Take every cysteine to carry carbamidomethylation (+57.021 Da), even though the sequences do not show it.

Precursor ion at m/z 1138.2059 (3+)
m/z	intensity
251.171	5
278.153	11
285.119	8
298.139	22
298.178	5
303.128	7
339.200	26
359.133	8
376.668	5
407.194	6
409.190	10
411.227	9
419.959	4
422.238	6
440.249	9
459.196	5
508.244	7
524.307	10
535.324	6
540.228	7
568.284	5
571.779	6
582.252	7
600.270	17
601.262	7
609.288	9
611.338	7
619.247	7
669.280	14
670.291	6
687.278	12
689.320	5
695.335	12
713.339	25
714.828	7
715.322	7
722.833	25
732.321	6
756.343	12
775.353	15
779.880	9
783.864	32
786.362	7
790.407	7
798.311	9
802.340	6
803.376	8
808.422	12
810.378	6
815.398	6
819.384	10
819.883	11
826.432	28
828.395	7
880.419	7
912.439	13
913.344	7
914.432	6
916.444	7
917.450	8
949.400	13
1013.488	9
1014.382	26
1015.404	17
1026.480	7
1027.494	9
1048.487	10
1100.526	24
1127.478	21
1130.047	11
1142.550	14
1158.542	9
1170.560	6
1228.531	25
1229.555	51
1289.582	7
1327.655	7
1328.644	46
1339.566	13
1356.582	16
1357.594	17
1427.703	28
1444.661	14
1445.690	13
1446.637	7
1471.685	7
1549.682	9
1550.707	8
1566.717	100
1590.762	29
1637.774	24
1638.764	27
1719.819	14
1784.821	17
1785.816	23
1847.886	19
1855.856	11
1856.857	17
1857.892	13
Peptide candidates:
  SSQPEALLSMTNNALAFAPLQTLTDEEMMMK, firm
Error: -3.3 ppm
Share of listed intensity explained: 53%
Cleavages seen: 19 of 30
Assignments:
278.153 → y2
285.119 → b3-H2O
298.139 → internal-PEA
303.128 → b3
339.200 → internal-PLQ
409.190 → y3
440.249 → internal-PLQT
524.307 → internal-PEALL
540.228 → y4
582.252 → b6-H2O
600.270 → b6
611.338 → internal-PEALLS
669.280 → y5
670.291 → y11-NH3^2+
695.335 → b7-H2O
713.339 → b7
775.353 → y13-NH3^2+
783.864 → y13^2+
798.311 → y6
808.422 → b8-H2O
810.378 → y14-H2O^2+
819.384 → y14^2+
819.883 → y14^2+ isotope
826.432 → b8
913.344 → y7
1014.382 → y8
1026.480 → b10-H2O
1027.494 → b10-NH3
1127.478 → y9
1228.531 → y10
1339.566 → y11-NH3
1356.582 → y11
1357.594 → y11 isotope
1444.661 → b14
1549.682 → y13-NH3
1566.717 → y13
1637.774 → y14
1638.764 → y14 isotope
1784.821 → y15
1785.816 → y15 isotope
1855.856 → y16
1856.857 → y16 isotope

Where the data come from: The biological source of the sample is Cricetulus griseus. The study asks how lowering culture temperature changes the proteome of a monoclonal antibody-producing CHO-K1 cell line. Shake-flask cultures were grown at 37 °C, and after 48 h some flasks were shifted to 31 °C while the others stayed at 37 °C. Cells were sampled for label-free LC-MS/MS proteomics. Sample details: strain: CHO-K1 (monoclonal antibody producing); material: cells; medium: SFM-II; treatment: temperature shift to 31 °C. Proteins were subjected to digestion with trypsin. MS instrument: Orbitrap Eclipse | fragmentation: HCD.